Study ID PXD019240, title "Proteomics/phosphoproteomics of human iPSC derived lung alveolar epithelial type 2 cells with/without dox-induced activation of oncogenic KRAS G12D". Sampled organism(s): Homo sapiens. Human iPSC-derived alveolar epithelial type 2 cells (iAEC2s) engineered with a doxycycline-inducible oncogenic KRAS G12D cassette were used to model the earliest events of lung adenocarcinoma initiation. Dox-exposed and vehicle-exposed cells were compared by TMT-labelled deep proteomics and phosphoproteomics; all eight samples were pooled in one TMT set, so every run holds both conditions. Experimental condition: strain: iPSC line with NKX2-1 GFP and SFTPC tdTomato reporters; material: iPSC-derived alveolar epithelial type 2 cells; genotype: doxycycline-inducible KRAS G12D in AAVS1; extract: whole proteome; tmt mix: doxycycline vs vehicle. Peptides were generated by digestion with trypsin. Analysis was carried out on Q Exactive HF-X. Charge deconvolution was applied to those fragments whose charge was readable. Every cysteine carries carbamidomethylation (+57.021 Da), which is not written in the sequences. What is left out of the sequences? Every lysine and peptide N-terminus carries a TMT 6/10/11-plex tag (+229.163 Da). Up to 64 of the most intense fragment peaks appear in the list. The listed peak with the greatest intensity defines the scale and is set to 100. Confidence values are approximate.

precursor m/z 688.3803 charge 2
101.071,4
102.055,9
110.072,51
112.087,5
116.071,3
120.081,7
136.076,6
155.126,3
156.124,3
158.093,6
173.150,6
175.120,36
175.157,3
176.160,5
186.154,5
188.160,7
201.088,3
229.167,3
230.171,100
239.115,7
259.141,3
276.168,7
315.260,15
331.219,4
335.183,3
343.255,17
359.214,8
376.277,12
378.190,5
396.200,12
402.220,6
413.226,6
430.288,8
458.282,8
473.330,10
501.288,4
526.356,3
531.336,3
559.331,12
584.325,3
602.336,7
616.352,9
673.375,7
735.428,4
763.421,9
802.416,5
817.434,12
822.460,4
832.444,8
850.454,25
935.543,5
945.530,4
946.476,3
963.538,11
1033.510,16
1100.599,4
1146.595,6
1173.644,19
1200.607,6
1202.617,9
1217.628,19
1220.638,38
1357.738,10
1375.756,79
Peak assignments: 175.12 = y1, 276.17 = y2, 413.23 = y3, 817.43 = y7, 946.48 = y8, 1033.51 = y9, 343.26 = b1, 430.29 = b2, 559.33 = b3, 616.35 = b4, 763.42 = b5, 850.45 = b6, 963.54 = b7, 1100.60 = b8, 158.09 = y1-NH3, 259.14 = y2-NH3, 396.20 = y3-NH3, 832.44 = b6-H2O, 945.53 = b7-H2O, 315.26 = a1, 531.34 = a3, 735.43 = a5, 822.46 = a6, 935.54 = a7, 1375.76 = prec, 102.06 = E immonium, 110.07 = H immonium, 112.09 = R-NH3 immonium, 120.08 = F immonium, 230.17 = intact tag
Best match: LSEGFSIHTR - confident
Modifications: only the fixed ones
Molecular formula: C58[13C]4H99N16[15N]O18
Calculated mass: 1374.7459 Da
Mass error: +0.1 ppm
Share of listed intensity explained: 66%
Protein match: Proteasome subunit beta type-1 (PSMB1, P20618)
Neutral mass: 1374.746 Da
Order taken from the database: none